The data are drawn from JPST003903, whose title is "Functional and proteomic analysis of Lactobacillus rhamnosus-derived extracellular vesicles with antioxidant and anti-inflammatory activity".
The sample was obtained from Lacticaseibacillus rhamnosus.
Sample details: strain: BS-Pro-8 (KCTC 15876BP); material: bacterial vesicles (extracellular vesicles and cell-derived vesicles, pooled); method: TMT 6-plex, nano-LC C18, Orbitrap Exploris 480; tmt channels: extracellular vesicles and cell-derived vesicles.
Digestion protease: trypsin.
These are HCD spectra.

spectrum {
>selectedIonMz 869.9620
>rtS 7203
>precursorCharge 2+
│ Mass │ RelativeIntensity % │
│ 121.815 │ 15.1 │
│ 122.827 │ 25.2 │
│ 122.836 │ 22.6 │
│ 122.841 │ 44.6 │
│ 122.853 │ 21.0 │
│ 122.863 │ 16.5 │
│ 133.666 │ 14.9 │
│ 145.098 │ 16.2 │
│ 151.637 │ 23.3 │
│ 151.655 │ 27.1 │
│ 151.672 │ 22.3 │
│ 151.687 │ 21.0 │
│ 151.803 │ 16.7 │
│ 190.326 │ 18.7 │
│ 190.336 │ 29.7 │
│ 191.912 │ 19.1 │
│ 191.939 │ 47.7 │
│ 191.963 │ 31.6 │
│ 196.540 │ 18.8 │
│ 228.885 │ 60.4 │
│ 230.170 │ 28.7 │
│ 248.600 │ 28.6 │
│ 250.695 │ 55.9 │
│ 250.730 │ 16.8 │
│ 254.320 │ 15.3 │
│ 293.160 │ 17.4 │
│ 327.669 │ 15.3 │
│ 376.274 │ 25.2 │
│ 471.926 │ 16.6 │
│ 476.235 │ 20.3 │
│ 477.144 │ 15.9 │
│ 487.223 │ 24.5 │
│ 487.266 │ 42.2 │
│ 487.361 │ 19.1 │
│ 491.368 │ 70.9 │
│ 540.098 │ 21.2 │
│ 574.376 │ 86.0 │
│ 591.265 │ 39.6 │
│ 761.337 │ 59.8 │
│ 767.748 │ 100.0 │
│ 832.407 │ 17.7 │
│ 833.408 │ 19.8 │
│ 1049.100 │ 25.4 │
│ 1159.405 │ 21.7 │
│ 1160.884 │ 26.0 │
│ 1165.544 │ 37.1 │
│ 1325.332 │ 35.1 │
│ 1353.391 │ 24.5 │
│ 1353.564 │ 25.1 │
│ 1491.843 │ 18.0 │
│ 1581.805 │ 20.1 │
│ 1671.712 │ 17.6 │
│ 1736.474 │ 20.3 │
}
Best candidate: (tmt)-MDDLQAFDPTK(tmt) (probable, 90%)
Modified residues: a TMT 6/10/11-plex tag on the N-terminus and a TMT 6/10/11-plex tag on K11; Formula: C71[13C]8H125N15[15N]2O24S; Error: +4.7 ppm; Explained intensity: 17%; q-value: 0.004; Species: Lacticaseibacillus rhamnosus; Measured neutral mass: 1737.909 Da
Peak identities:
376.274,y1
574.376,y3
476.235,b2
591.265,b3
832.407,b5
1165.544,b8
230.170,intact tag